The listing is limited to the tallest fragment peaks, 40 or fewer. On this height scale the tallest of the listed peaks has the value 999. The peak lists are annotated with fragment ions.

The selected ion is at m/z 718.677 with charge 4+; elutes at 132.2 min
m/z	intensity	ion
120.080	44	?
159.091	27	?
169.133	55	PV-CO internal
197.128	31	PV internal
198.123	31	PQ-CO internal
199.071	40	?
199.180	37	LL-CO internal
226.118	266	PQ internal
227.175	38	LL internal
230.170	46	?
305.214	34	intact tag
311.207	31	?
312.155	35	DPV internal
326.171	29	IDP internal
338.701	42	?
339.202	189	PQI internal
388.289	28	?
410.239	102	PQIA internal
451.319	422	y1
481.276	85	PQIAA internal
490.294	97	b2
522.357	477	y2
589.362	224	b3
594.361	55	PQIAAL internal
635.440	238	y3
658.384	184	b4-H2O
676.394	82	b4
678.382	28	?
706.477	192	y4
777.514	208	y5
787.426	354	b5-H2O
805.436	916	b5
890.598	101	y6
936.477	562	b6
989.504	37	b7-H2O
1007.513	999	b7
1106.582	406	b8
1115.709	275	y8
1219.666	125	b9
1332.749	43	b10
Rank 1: (+304.21)-GQVSEMAVLLIDPVPQIAALAK(+304.21)
Probability correct: 99%
Bond coverage: 16 of 21; Taxon: Mus musculus; Neutral mass: 2870.679 Da; Residues the ladder does not order: G1-Q2, I11-V14, P15-Q16

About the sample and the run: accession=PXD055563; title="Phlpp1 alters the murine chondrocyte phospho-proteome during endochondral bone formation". Species sampled: Mus musculus. Recorded for this sample: material: chondrocytes; extract: total protein (unenriched); fraction: 03. The protein sample was treated with trypsin for digestion. What were the spectra measured on? Orbitrap Fusion Lumos.